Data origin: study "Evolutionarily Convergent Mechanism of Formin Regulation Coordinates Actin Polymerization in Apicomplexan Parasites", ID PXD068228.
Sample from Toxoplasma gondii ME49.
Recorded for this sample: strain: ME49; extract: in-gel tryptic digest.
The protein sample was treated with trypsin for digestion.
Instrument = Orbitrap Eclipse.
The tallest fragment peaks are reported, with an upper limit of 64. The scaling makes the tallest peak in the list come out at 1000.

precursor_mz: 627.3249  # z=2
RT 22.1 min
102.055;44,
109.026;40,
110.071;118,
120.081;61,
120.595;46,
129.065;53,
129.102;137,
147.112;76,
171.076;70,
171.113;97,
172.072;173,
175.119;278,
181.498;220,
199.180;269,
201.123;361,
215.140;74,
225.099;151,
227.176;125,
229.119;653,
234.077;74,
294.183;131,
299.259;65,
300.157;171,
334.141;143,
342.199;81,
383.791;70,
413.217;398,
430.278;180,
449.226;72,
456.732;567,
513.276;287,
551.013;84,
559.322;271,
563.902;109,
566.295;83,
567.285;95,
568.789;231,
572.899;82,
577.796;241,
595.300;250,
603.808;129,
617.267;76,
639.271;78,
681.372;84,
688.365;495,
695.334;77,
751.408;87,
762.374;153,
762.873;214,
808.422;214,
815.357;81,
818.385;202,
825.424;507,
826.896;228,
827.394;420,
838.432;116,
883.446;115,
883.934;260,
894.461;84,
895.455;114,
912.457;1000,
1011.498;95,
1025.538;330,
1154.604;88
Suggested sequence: VEISHEEGVVR
P(correct): 0.90
Molecular formula: C53H88N16O19
Monoisotopic mass: 1252.6412 Da
Precursor mass error: -4.7 ppm
Bond coverage: 8 of 10
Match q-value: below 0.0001
Organism: Toxoplasma gondii
Precursor neutral mass: 1252.635 Da
Fragment assignments:
102.055;44 <immonium E>,
109.026;40 <?>,
110.071;118 <immonium H>,
120.081;61 <?>,
120.595;46 <?>,
129.065;53 <?>,
129.102;137 <?>,
147.112;76 <?>,
171.076;70 <?>,
171.113;97 <?>,
172.072;173 <?>,
175.119;278 <y1>,
181.498;220 <?>,
199.180;269 <?>,
201.123;361 <a2>,
215.140;74 <?>,
225.099;151 <internal SH>,
227.176;125 <?>,
229.119;653 <b2>,
234.077;74 <?>,
294.183;131 <?>,
299.259;65 <?>,
300.157;171 <?>,
334.141;143 <?>,
342.199;81 <?>,
383.791;70 <?>,
413.217;398 <y7 2+>,
430.278;180 <y4>,
449.226;72 <?>,
456.732;567 <y8 2+>,
513.276;287 <y9 2+>,
551.013;84 <?>,
559.322;271 <y5>,
563.902;109 <?>,
566.295;83 <b5>,
567.285;95 <?>,
568.789;231 <y10-H2O 2+>,
572.899;82 <?>,
577.796;241 <y10 2+>,
595.300;250 <?>,
603.808;129 <?>,
617.267;76 <?>,
639.271;78 <?>,
681.372;84 <?>,
688.365;495 <y6>,
695.334;77 <b6>,
751.408;87 <?>,
762.374;153 <?>,
762.873;214 <?>,
808.422;214 <?>,
815.357;81 <?>,
818.385;202 <?>,
825.424;507 <y7>,
826.896;228 <?>,
827.394;420 <?>,
838.432;116 <?>,
883.446;115 <?>,
883.934;260 <?>,
894.461;84 <?>,
895.455;114 <?>,
912.457;1000 <y8>,
1011.498;95 <?>,
1025.538;330 <y9>,
1154.604;88 <?>